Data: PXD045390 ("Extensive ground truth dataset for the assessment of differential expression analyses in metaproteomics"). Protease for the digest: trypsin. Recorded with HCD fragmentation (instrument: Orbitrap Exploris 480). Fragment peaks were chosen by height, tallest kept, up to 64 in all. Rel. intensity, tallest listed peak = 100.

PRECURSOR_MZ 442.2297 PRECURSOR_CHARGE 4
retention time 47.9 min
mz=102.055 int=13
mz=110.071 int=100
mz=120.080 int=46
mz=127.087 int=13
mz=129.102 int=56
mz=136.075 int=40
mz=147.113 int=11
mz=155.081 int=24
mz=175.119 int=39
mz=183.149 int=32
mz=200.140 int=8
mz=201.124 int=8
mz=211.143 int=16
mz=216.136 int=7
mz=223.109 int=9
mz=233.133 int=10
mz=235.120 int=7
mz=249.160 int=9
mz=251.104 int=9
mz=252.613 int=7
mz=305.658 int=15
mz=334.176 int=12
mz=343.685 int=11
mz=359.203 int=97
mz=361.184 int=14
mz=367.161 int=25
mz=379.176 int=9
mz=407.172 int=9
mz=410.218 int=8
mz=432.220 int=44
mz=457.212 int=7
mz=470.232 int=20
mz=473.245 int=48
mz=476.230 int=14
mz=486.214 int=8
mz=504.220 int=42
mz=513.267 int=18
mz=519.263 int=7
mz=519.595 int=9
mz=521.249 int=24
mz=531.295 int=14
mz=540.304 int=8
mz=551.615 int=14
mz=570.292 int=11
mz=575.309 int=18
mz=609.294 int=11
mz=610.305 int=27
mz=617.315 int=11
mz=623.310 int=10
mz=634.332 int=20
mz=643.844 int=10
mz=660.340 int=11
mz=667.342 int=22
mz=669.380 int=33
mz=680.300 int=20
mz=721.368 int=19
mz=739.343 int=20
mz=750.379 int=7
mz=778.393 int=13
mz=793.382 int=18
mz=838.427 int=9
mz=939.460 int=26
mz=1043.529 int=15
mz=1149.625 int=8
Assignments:
| m/z | ion |
|---|---|
| 102.055 | immonium E |
| 110.071 | immonium H |
| 127.087 | PG-CO internal |
| 155.081 | PG internal |
| 175.119 | y1+ |
| 183.149 | a2+ |
| 201.124 | TV internal |
| 211.143 | b2+ |
| 235.120 | HP internal |
| 305.658 | y5++ |
| 359.203 | y3+ |
| 367.161 | PGPD internal |
| 470.232 | y8++ |
| 473.245 | y4+ |
| 504.220 | PGPDH internal |
| 519.263 | y14+++ |
| 519.595 | y14+++ M+1 |
| 540.304 | PITVE internal |
| 551.615 | y15+++ |
| 575.309 | y10++ |
| 610.305 | y5+ |
| 617.315 | b6+ |
| 643.844 | y11++ |
| 739.343 | y6+ |
| 778.393 | y14++ |
| 838.427 | y7+ |
| 939.460 | y8+ |
Assignment: IPGPDHPITVEHNPSR (99%)
PTMs: none | Calculated mass: 1764.8907 Da | Error: -0.6 ppm | Matched intensity: 53% | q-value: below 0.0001 | Observed mass: 1764.890 Da
Further peaks fit a co-eluting peptide: KTDPAFPPNPDK, charge 3, m/z 442.89; its peaks: y1+ 147.113, b5+ 513.267, y5+ 570.292, b6+ 660.340, y6+ 667.342